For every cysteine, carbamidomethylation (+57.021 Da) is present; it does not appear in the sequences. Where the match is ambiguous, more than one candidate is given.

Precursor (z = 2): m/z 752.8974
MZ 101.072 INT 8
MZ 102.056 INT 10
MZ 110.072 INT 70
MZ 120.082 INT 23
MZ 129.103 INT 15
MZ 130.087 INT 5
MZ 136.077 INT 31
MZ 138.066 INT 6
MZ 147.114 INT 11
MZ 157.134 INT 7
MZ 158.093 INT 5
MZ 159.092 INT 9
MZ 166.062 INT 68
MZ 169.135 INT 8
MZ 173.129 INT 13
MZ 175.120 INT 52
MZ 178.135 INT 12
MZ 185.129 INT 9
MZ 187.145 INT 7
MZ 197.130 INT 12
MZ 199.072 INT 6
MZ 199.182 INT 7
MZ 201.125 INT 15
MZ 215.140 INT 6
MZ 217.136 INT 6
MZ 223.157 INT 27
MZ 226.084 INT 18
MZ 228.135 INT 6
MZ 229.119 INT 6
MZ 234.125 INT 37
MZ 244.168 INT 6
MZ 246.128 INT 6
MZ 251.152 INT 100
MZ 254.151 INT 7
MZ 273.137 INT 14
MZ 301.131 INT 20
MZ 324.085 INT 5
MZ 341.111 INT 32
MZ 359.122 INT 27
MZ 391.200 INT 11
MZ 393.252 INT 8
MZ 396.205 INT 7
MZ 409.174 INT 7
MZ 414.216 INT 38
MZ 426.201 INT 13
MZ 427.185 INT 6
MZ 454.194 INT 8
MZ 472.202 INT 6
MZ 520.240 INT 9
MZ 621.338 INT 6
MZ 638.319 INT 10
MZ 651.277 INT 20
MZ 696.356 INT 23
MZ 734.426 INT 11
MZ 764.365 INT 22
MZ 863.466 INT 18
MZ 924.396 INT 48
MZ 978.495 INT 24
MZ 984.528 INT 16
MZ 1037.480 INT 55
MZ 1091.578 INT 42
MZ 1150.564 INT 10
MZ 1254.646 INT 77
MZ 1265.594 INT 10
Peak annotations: 102.06: immonium E; 110.07: immonium H; 120.08: immonium F; 136.08: immonium Y; 157.13: int. LA-CO; 158.09: y1-NH3; 175.12: y1; 185.13: int. LA; 201.13: int. ID-CO; 223.16: a2; 229.12: int. ID; 251.15: b2; 273.14: int. HY-CO; 301.13: int. HY; 396.21: b3-H2O; 414.22: b3; 621.34: y5; 696.36: y11^2+; 734.43: y6; 863.47: y7; 978.50: y8; 1091.58: y9; 1254.65: y10
Peptide call: IHYIDELALFDR
Estimated probability: 0.99
Elemental formula: C70H105N17O20 | Calculated monoisotopic mass: 1503.7722 Da | Error: +5.4 ppm | Share of listed intensity explained: 51% | Backbone bonds with an ion: 8 of 11 | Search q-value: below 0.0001 | Protein: Very long-chain fatty acid transport protein (FAT1, Q59NN4) | Location: 201-212 | Taxon: Candida albicans | Order not shown by the fragments: A8-D11

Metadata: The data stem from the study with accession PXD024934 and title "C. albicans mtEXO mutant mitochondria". The specimen is from Candida albicans. Recorded for this sample: material: isolated mitochondria; extract: FASP trypsin digest. The protease used was trypsin. Run on LTQ Orbitrap Elite, fragmented with HCD.